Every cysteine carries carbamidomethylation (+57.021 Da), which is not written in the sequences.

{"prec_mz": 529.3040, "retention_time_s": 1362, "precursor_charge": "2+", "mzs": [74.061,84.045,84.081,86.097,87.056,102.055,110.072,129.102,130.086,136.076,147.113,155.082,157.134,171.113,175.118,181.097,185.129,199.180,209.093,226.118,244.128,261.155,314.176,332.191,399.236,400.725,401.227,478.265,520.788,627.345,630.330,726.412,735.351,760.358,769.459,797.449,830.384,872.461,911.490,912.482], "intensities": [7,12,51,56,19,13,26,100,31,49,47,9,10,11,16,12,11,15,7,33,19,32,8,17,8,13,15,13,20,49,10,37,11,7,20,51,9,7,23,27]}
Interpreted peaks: {"147.113": "y1 +K", "261.155": "y2 +N", "332.191": "y3 +A", "399.236": "b3 +RLE", "627.345": "b5 +VE", "314.176": "b5(2+)", "726.412": "b6 +V", "797.449": "b7 +A", "911.490": "b8 +N", "129.102": "y1-H2O", "130.086": "y1-NH3", "244.128": "y2-NH3", "769.459": "a7", "520.788": "parent-NH3(2+)", "171.113": "VA internal", "84.045": "immonium E-H2O", "84.081": "immonium K-NH3", "86.097": "immonium L/I", "87.056": "immonium N", "102.055": "immonium E"}
Sequences that fit:
#1 RLEVEVANK (prob. 99%)
Modifications: none
Elemental formula: C45H80N14O15
Calculated monoisotopic mass: 1056.5928 Da
Error: +0.7 ppm
Matched intensity: 67%
Bond coverage: 5 of 8
Protein's organism: Toxoplasma gondii
Precursor neutral mass: 1056.593 Da

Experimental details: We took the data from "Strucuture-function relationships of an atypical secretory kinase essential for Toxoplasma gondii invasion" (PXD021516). The sample was taken from Toxoplasma gondii GT1. For digestion, trypsin was used. Instrument of acquisition: Q Exactive Plus.